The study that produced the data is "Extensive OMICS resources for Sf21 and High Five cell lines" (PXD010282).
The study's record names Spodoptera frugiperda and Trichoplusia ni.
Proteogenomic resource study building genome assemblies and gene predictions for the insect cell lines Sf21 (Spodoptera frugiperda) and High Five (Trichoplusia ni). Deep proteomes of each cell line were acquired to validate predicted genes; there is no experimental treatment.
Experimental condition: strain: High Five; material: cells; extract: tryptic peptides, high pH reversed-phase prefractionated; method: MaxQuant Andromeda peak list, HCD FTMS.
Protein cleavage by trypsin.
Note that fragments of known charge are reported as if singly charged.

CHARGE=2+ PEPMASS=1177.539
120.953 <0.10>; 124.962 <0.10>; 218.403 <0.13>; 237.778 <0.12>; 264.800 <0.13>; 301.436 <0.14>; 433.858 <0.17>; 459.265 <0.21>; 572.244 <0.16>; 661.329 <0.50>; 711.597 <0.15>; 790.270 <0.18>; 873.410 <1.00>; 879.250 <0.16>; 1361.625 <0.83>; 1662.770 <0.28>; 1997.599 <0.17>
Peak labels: 459.265: y4, 661.329: y6, 873.410: y8, 1361.625: y14, 1662.770: y17
Best hit: YESLAQDSVGASATTPN[Deamidated]SDVANR
Est. probability: 60%
Observed mass: 2353.063 Da